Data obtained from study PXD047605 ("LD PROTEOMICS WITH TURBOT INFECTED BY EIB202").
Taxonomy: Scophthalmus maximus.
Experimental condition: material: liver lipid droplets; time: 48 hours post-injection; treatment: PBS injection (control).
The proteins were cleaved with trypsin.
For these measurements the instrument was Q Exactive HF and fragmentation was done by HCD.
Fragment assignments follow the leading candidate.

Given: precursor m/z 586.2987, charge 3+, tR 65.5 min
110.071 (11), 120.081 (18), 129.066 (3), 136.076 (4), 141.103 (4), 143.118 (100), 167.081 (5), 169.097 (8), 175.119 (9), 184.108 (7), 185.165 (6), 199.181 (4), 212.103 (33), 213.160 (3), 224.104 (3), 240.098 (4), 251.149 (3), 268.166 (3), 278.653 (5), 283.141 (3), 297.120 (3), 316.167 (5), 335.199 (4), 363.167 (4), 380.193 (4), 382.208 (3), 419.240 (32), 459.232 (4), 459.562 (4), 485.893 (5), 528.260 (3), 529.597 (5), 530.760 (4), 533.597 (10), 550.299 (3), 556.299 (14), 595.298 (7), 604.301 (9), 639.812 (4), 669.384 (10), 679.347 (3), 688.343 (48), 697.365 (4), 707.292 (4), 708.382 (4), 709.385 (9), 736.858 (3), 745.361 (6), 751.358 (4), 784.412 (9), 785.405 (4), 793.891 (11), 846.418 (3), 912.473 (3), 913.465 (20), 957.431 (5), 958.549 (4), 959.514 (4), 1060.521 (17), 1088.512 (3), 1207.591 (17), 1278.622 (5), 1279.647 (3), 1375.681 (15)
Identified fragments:
y1 +R 175.119
y3 +PF 419.240
y4 +H 556.299
y4++ 278.653
y5 +L 669.384
y5++ 335.199
y6 +D 784.412
y8 +FE 1060.521
y8++ 530.760
y9 +F 1207.591
y9++ 604.301
y10 +A 1278.622
y10++ 639.812
y11 +P 1375.681
y11++ 688.343
y11+++ 459.232
y12++ +N 745.361
y13++ +P 793.891
y13+++ 529.597
b2 +[Carbamidomethyl]-IP 268.166
b3 +N 382.208
b5 +PA 550.299
b6 +F 697.365
b9 +FED 1088.512
y9-H2O++ 595.298
y12-NH3++ 736.858
a1 143.118
internal-PA-CO 141.103
internal-PA 169.097
internal-PN-CO 184.108
internal-PN 212.103
internal-LH 251.149
internal-NPA 283.141
internal-PAF 316.167
internal-PNPA 380.193
Imm-H 110.071
Imm-F 120.081
y11+++ 13C 459.562
Best match: [Carbamidomethyl]-IPNPAFFEDLHPFR
Probability correct: 85%
Lower-ranked matches: something unlisted [15%]
Explained intensity: 78%
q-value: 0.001
Neutral mass: 1755.874 Da
Residues the ladder does not order: F7-E8, P12-F13